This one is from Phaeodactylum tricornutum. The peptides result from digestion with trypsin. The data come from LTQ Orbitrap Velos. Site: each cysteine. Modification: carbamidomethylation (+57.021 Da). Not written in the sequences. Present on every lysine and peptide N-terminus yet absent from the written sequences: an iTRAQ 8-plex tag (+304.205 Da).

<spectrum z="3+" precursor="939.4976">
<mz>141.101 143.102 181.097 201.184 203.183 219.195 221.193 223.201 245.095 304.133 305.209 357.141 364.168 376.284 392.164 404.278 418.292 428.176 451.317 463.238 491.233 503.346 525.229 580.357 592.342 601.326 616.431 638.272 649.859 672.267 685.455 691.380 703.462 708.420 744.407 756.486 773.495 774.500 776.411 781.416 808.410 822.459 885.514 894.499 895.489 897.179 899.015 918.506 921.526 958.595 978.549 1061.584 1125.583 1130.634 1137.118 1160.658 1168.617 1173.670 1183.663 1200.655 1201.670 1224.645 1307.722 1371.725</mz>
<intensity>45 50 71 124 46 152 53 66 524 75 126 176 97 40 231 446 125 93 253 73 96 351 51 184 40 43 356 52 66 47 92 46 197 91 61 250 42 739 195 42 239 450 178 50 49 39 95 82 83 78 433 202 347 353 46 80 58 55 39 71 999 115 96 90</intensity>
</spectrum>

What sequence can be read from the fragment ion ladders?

Taking the precursor at m/z 939.4976 with its charge of 3+, we get a neutral mass of 2815.471 Da.

y ladder, read from the C-terminal end, beginning with water plus a proton (19.018):
y1 451.317: +432.299 = K(+304.21)
y2 580.357: +129.040 = E
y3 708.420: +128.063 = Q
y4 822.459: +114.039 = N
y5 921.526: +99.067 = V
y6 978.549: +57.023 = G
y7 1125.583: +147.034 = M(+15.99)
y8 1224.645: +99.062 = V
y9 1371.725: +147.080 = F
Last y ion to whole peptide (MH+): 1444.75 = a gap, left open

We read the b series from the N-terminus, starting from a proton (1.007):
b1 404.278: +403.271 = V with the terminal +304.21
b2 503.346: +99.068 = V
b3 616.431: +113.085 = L/I
b4 703.462: +87.031 = S
b5 774.500: +71.038 = A
b7 958.595: +184.095 = a mass that would fit P + S
b9 1130.634: +172.039 = a mass that would fit D + G
b10 1201.670: +71.036 = A

Between the cleavages of b 1201.670 and y 1371.725, by the precursor mass: 244.09 = a mass that would fit M(+15.99) + P

Reading, N- to C-terminus: VVLSA<gap 184.095><gap 172.039>A<gap 244.09>FVM(+15.99)GVNQEK (unresolved stretches are given as masses). Leu and Ile weigh the same, so both are written L.

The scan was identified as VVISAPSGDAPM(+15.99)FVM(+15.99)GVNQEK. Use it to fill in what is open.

PS weighs 184.085, for the gap of 184.095.
GD weighs 172.048, for the gap of 172.039.
PM(+15.99) weighs 244.088, for the gap of 244.09.
Total: 2815.471 Da calculated, 2815.471 Da from the precursor.

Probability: 0.99
Identified fragments:
245.095 → internal PM(+15.99)
304.133 → internal VM(+15.99)G
305.209 → tag ion
357.141 → internal PSGD
376.284 → a1
392.164 → internal PM(+15.99)F
404.278 → b1
428.176 → internal PSGDA
451.317 → y1
491.233 → internal PM(+15.99)FV
503.346 → b2
525.229 → internal PSGDAP
580.357 → y2
616.431 → b3
685.455 → b4-H2O
703.462 → b4
708.420 → y3
756.486 → b5-H2O
774.500 → b5
776.411 → y11-CH4SO 2+
808.410 → y11 2+
822.459 → y4
921.526 → y5
958.595 → b7
978.549 → y6
1061.584 → y7-CH4SO
1125.583 → y7
1130.634 → b9
1160.658 → y8-CH4SO
1173.670 → a10
1183.663 → b10-H2O
1201.670 → b10
1224.645 → y8
1307.722 → y9-CH4SO
1371.725 → y9